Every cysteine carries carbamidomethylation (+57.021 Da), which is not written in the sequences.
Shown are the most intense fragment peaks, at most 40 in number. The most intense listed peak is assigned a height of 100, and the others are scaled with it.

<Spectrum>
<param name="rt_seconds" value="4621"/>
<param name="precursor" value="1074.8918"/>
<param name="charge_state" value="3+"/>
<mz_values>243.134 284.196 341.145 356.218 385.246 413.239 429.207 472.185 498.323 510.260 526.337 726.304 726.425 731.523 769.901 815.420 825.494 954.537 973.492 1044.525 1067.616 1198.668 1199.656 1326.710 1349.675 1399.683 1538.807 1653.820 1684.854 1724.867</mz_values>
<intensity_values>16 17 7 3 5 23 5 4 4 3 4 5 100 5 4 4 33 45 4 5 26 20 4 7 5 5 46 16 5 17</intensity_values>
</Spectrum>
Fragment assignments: 243.134 internal LE, 284.196 b3, 341.145 internal PDQ, 356.218 internal ILE, 385.246 a4, 413.239 b4, 429.207 internal K[GG]AD, 472.185 internal PDQM, 526.337 internal VLK[GG]A, 726.425 y6, 769.901 y13++, 825.494 y7, 954.537 y8, 1044.525 b10, 1067.616 y9, 1198.668 y10, 1326.710 y11, 1538.807 y13, 1653.820 y14, 1684.854 b15, 1724.867 y15
Interpretation: GILEINETSSVLK[GG]ADPDQMIEVPNNIIR
Conf.: fairly high, 90%
Also possible: none found
Modifications: a diglycine remnant of ubiquitin on K13
Explained intensity: 91%
Bond coverage: 12 of 27
From protein: Myeloid cell nuclear differentiation antigen-like protein (Mndal, D0QMC3)
Protein's organism: Mus musculus
Order not shown by the fragments: G1-L3, I5-S10, V11-K13, P16-D17, P23-R28

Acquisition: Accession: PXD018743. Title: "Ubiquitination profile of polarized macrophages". Material from Mus musculus was analysed. Recorded for this sample: material: macrophages; treatment: interleukin-4; extract: K-ε-GG ubiquitin remnant peptide enrichment. Digestion of the proteins employed trypsin. Acquired on Q Exactive with HCD.